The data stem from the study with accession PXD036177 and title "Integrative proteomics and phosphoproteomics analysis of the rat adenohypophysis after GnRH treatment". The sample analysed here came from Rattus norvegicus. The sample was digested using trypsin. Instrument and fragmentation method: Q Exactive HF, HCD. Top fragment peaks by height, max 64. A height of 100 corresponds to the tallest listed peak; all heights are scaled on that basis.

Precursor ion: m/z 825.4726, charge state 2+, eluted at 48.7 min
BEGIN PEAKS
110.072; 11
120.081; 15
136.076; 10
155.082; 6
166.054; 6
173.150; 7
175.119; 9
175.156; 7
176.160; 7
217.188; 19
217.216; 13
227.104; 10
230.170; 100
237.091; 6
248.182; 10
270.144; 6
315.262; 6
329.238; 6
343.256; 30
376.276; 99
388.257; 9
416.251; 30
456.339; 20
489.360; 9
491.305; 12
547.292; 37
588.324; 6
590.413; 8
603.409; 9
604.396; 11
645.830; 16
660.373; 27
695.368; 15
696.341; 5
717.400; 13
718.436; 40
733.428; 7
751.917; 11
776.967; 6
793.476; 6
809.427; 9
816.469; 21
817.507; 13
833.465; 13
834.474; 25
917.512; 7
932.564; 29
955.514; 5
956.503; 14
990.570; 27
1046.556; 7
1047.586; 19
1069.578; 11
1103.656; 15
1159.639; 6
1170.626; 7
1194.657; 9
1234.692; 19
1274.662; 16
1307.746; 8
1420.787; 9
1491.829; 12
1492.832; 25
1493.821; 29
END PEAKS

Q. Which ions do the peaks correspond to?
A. 376.276 y1; 491.305 y2; 604.396 y3; 733.428 y4; 834.474 y5; 990.570 y7; 1103.656 y8; 1234.692 y9; 416.251 b1; 547.292 b2; 660.373 b3; 717.400 b4; 816.469 b5; 917.512 b6; 1046.556 b7; 1159.639 b8; 1274.662 b9; 388.257 a1; 230.170 cleaved tag

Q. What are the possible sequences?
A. (tmt)-WMIGVTEIDK(tmt)
Match confidence: 0.99
Other contenders: none

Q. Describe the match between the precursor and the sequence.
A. Theoretical m/z = 825.4705, thus error = +2.6 ppm.